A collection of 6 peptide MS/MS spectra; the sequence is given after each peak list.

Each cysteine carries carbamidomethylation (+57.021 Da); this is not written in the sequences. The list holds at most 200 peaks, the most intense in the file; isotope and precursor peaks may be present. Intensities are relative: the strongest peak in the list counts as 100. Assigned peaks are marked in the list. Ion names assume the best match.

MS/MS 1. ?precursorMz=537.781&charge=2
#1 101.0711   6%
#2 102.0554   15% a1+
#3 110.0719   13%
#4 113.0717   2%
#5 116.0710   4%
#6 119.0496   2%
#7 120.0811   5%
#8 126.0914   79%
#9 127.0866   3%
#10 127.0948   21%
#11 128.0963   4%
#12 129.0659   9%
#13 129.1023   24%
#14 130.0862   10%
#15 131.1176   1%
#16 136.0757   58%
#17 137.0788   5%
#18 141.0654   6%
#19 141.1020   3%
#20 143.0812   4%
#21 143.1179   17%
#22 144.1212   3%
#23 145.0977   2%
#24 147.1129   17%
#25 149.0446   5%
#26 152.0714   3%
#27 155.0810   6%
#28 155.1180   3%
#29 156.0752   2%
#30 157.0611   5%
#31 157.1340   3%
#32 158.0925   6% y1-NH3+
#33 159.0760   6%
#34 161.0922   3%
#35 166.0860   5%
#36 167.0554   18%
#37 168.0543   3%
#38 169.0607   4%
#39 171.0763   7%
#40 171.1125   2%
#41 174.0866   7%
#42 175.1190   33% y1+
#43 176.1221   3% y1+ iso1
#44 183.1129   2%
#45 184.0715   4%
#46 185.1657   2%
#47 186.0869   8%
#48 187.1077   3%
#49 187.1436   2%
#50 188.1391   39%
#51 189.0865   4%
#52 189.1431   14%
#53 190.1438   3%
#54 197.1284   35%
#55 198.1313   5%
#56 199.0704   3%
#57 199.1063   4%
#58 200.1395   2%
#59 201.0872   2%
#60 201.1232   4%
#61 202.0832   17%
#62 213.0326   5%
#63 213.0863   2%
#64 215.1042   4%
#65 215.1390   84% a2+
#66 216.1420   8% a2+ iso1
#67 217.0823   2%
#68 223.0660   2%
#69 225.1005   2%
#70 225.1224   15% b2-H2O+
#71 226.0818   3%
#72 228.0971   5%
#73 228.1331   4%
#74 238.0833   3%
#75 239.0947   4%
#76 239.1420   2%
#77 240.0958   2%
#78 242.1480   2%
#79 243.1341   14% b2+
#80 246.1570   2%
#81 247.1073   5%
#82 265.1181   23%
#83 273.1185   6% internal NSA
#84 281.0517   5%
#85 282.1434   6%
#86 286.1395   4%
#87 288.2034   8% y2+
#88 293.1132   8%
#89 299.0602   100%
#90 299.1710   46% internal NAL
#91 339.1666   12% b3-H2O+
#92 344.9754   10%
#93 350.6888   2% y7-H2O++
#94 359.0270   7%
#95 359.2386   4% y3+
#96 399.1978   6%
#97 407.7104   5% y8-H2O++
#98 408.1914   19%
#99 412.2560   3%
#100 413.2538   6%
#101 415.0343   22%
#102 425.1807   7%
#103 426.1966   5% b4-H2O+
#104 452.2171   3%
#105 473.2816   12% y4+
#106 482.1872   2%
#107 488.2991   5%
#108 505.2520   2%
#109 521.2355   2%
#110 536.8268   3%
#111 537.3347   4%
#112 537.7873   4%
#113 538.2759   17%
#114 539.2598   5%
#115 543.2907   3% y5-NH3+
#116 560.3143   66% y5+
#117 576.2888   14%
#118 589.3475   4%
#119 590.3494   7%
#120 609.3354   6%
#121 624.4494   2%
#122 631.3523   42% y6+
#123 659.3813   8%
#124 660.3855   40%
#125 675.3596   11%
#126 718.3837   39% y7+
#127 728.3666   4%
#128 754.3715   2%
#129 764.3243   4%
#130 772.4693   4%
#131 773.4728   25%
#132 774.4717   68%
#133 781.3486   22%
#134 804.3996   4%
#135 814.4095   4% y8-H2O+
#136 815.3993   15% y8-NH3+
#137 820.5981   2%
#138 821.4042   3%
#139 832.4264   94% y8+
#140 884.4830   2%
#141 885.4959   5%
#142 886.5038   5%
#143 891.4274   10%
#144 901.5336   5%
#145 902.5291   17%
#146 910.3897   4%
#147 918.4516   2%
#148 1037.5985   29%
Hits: {"EINSASNALR": "99%"}
Chemical formula: C43H75N15O17
Calculated mass: 1073.5465 Da
Source protein: U1 small nuclear ribonucleoprotein A (snrpa, Q6P2T1)

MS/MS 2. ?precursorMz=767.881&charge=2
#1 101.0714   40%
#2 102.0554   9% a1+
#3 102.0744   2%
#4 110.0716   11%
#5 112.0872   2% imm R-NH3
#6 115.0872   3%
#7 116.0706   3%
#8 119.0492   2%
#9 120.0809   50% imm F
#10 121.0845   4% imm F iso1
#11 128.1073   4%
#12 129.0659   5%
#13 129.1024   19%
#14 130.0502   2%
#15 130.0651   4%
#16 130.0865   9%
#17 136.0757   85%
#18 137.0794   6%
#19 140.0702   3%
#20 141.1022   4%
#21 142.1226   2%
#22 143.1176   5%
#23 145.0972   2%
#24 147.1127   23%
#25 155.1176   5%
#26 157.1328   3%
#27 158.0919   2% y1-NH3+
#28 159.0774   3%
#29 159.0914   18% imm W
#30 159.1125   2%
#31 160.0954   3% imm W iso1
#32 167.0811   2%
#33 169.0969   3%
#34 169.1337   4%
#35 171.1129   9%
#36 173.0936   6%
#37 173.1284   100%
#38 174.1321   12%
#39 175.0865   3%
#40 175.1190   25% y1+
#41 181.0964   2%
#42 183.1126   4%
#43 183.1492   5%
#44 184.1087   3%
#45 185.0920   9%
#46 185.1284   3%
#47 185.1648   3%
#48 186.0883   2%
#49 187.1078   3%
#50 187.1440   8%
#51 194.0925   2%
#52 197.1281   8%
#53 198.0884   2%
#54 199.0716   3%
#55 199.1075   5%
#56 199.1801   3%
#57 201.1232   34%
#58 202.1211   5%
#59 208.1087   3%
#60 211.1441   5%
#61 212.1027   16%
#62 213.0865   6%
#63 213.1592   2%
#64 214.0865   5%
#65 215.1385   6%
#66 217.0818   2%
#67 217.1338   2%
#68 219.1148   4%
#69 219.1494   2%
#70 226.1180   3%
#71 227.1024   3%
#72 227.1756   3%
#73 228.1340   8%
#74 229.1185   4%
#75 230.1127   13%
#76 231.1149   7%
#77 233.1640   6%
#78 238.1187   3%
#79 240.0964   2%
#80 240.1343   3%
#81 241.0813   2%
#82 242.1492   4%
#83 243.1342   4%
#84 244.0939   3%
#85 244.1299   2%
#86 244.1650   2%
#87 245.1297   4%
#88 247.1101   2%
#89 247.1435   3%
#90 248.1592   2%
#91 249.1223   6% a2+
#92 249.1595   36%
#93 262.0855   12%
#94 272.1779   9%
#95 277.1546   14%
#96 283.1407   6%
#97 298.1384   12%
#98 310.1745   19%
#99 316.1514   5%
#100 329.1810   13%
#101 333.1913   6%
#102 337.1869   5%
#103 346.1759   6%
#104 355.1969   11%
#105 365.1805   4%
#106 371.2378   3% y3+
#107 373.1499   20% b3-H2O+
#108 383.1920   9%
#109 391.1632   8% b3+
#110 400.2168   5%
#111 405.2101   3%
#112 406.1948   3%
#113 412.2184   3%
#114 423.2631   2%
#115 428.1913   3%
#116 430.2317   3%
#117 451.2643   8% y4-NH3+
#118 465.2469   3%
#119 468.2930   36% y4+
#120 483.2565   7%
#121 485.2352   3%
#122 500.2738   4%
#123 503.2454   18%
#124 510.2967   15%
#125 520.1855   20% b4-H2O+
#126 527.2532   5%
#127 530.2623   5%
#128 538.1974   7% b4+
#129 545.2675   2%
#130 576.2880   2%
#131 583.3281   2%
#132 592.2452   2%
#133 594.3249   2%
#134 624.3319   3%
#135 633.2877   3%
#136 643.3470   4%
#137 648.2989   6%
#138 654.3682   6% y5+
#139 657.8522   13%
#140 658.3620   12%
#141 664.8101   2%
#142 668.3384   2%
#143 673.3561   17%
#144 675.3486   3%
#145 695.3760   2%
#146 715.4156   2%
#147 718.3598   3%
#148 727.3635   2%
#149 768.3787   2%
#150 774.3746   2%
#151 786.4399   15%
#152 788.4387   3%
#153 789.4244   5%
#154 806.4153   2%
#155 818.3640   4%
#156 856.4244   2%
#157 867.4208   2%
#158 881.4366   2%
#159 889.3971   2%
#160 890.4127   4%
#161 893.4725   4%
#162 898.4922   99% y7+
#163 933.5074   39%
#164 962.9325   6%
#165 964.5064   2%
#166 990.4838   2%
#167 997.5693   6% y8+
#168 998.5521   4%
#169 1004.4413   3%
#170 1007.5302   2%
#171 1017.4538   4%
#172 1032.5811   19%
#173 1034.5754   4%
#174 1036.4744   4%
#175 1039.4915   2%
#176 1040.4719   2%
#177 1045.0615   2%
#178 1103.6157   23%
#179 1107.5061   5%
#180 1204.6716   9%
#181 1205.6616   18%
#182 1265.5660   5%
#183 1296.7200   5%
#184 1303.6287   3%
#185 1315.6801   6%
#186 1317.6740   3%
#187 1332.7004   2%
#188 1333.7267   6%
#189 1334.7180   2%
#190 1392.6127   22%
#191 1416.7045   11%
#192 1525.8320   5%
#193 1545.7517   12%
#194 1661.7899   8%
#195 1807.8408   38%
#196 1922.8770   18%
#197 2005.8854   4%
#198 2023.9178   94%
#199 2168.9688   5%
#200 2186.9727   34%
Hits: {"EFNM(ox)VPFWPPVR": "99%"}
Chemical formula: C74H103N17O17S
Calculated mass: 1533.7439 Da
Source protein: 5,6-dihydroxyindole-2-carboxylic acid oxidase isoform X1 (tyrp1a, A0AC58G2C5)

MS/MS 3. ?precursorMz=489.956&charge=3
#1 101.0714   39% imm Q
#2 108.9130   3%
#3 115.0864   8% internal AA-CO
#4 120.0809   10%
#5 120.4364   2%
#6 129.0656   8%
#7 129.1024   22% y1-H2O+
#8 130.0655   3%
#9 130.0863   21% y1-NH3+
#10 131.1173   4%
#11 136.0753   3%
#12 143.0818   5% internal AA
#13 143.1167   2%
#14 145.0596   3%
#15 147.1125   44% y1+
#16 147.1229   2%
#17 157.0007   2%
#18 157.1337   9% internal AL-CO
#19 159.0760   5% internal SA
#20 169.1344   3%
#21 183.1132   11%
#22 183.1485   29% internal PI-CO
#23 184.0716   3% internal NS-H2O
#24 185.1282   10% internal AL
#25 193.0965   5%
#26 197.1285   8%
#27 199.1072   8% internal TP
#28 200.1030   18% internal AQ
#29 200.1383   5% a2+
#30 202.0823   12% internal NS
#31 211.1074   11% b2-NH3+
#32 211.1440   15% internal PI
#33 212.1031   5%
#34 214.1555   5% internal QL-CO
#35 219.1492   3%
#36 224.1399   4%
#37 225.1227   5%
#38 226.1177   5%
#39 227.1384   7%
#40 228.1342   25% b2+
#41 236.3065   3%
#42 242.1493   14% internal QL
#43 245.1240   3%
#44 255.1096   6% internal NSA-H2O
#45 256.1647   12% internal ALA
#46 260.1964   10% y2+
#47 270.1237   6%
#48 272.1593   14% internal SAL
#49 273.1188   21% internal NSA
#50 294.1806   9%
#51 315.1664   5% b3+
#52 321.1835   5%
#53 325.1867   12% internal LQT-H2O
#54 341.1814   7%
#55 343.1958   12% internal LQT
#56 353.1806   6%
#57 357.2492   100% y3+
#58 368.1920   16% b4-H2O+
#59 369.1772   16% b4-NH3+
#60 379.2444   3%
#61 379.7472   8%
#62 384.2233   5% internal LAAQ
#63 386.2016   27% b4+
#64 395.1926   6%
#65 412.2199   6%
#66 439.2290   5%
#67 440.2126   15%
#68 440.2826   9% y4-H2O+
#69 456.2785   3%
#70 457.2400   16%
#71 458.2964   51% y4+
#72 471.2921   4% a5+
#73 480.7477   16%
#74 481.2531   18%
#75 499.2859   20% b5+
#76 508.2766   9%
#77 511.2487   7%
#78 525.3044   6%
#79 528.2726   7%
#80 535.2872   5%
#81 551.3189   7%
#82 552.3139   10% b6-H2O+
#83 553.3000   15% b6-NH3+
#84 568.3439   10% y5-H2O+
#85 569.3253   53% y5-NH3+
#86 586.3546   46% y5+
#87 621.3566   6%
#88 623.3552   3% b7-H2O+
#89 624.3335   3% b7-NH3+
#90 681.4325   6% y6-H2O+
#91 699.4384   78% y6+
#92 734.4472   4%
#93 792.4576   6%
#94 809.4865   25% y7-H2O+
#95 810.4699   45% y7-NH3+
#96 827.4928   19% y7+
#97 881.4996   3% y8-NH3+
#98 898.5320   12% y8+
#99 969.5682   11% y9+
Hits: {"LNSALAAQLQTPIK": "99%"}
Chemical formula: C65H114N18O20
Calculated mass: 1466.8457 Da
Source protein: Vitellogenin 2 (vtg2, Q1MTC4)

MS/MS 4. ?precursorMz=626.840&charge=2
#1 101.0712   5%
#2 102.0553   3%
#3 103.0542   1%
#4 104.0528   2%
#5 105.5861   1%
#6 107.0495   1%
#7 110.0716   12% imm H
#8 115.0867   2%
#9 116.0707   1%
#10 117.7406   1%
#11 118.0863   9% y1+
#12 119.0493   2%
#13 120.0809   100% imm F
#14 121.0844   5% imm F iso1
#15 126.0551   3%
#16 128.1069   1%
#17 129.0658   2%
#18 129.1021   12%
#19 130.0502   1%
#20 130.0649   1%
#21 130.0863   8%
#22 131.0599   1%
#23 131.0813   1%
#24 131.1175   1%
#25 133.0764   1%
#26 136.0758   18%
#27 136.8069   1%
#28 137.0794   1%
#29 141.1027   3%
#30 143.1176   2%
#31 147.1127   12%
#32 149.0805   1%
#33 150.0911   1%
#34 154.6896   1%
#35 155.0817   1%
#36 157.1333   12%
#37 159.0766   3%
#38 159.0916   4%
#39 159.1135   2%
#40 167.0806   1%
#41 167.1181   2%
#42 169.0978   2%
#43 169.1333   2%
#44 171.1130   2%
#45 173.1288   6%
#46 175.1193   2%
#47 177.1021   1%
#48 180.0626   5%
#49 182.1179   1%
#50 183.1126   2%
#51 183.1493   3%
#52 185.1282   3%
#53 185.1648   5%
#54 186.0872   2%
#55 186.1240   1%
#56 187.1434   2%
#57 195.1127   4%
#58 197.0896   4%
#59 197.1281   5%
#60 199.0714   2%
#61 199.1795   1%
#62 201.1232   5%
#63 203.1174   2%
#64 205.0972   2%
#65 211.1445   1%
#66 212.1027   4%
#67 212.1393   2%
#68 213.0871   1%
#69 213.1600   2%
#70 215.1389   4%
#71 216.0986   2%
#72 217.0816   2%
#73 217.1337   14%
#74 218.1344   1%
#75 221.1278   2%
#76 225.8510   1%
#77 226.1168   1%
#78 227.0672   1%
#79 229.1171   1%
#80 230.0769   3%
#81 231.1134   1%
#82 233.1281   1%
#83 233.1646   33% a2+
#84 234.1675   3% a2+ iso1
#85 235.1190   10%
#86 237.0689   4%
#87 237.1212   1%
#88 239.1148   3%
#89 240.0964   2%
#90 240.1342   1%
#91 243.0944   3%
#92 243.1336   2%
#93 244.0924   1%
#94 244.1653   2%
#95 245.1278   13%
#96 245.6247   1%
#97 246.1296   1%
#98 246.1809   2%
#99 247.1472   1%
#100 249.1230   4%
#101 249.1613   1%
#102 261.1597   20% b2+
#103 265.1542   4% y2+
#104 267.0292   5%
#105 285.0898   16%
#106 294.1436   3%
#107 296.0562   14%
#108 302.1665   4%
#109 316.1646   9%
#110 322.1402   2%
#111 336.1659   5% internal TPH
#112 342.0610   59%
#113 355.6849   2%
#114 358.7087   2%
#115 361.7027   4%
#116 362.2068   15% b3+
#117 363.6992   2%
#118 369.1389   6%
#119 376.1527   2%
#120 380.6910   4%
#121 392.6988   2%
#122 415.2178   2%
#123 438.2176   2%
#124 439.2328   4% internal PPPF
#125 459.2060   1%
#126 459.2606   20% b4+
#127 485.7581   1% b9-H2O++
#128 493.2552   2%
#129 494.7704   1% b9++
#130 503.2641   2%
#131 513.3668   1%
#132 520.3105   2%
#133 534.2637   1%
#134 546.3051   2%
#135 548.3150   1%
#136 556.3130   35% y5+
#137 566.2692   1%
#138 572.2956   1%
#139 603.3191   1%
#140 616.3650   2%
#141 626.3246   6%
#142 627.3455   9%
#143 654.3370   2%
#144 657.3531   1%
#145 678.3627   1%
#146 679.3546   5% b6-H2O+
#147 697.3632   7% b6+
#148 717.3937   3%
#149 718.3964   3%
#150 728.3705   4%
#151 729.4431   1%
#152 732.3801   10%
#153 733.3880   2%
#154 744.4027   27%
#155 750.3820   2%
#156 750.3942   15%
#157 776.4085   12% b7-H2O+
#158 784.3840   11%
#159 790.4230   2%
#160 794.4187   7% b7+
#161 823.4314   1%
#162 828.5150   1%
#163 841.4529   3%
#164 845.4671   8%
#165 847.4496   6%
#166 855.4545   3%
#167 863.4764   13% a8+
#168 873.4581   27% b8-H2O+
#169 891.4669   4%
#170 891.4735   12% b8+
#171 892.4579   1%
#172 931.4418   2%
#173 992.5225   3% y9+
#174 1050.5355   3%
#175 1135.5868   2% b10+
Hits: {"LFTPHTPPPFV": "99%"}
Chemical formula: C63H89N13O14
Calculated mass: 1251.6652 Da
Source protein: Synaptogyrin-1a isoform X1 (syngr1a, A0A8M2BIW4)

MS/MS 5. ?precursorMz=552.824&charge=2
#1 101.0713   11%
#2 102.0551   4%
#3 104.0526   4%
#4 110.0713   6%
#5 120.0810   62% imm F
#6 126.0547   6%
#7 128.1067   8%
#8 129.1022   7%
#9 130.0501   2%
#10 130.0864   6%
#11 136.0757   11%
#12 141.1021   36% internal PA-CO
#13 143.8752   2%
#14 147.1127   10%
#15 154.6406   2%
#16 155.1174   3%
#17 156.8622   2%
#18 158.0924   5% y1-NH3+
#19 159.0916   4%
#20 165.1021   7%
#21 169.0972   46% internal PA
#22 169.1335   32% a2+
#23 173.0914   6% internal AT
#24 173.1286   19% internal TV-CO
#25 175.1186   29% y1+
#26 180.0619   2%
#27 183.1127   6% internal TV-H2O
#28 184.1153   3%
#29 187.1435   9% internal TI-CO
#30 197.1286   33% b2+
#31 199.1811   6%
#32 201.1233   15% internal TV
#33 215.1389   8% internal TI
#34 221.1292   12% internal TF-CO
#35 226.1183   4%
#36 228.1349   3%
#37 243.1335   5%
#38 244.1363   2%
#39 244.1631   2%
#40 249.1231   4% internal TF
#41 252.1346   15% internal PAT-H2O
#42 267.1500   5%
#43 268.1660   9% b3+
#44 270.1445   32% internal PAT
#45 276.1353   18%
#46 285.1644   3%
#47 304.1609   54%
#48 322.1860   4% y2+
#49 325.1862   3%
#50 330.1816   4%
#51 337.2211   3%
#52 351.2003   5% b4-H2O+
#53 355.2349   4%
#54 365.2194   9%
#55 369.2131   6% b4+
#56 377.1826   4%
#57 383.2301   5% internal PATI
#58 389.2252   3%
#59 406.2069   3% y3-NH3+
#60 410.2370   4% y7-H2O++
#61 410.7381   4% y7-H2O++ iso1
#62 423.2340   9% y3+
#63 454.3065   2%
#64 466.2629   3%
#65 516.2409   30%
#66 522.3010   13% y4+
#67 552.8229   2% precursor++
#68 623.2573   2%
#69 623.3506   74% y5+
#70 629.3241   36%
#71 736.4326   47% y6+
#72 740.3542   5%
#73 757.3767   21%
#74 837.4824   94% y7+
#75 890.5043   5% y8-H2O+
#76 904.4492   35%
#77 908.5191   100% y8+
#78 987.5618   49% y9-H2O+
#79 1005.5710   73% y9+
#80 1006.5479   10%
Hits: {"VPATITVTFR": "99%"}
Chemical formula: C51H85N13O14
Calculated mass: 1103.6339 Da
Source protein: Basement membrane-specific heparan sulfate proteoglycan core protein isoform X1 (hspg2, A0A8M9PWV8)

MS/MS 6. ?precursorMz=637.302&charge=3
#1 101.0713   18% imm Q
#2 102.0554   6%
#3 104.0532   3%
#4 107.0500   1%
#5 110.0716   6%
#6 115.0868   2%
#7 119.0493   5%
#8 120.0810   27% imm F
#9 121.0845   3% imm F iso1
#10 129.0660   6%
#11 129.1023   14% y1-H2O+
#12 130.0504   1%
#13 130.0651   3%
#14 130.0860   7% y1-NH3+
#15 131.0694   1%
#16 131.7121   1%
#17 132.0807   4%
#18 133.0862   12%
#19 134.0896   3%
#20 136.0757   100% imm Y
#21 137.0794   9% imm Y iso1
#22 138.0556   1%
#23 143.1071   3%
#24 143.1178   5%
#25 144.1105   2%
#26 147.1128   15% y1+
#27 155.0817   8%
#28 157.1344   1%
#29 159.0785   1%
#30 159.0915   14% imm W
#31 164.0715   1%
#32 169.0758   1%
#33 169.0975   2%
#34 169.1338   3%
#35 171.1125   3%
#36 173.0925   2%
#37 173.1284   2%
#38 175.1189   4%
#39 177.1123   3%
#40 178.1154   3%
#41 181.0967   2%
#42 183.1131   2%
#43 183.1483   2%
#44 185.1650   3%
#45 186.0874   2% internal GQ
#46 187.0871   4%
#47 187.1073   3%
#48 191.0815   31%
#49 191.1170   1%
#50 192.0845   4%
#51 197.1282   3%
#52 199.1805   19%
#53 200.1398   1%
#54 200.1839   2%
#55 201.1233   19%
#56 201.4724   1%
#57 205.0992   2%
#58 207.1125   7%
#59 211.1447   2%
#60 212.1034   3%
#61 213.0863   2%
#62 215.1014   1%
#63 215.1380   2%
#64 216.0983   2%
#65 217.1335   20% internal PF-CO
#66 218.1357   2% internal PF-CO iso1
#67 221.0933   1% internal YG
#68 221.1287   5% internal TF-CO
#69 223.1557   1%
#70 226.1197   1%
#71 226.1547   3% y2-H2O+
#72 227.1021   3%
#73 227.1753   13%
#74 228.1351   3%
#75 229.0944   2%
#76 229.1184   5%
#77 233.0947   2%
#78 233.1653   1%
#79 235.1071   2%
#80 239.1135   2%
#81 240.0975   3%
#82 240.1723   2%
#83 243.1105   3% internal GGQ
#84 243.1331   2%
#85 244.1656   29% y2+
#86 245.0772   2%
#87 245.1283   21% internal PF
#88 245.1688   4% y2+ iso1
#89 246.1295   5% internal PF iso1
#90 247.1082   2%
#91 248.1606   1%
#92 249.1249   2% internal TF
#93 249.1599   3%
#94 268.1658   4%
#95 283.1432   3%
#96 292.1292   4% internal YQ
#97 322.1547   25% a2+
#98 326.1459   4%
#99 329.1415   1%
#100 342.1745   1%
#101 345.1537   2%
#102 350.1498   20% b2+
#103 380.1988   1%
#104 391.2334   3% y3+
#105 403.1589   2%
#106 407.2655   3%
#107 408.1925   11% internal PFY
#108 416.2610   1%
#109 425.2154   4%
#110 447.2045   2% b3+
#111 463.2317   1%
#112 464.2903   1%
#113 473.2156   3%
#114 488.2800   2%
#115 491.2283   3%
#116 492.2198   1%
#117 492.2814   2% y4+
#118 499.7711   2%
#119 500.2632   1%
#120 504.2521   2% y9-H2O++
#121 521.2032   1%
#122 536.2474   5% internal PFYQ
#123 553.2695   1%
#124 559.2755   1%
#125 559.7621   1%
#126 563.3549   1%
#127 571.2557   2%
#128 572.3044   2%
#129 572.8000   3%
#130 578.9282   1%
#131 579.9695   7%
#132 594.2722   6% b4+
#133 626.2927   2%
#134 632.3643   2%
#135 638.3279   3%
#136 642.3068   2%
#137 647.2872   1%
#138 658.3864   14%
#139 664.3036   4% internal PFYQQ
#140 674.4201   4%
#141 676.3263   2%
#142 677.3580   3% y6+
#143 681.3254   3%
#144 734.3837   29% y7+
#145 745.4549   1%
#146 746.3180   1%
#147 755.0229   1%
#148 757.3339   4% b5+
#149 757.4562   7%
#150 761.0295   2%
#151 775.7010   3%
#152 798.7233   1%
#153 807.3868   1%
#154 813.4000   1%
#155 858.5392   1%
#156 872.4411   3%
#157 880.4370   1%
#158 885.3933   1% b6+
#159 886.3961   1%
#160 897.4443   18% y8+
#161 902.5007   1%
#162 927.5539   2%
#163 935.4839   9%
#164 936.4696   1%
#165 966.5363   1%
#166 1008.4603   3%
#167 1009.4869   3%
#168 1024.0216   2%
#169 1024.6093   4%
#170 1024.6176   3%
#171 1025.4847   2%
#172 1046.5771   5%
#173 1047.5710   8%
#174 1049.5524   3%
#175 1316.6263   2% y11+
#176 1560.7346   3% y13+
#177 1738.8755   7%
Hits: {"YWPFYQQYGGQTFPK": "99%"}
Chemical formula: C95H120N20O23
Calculated mass: 1908.8835 Da
Source protein: Glycine amidinotransferase, mitochondrial (gatm, Q6PH19)

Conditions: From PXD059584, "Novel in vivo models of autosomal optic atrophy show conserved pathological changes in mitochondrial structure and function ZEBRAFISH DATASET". Origin (species): Danio rerio. Enzymatic digestion was performed using trypsin. Mass spectrometer used: Q Exactive. Processing: isotope clusters collapsed and converted to charge 1; other peaks left as measured.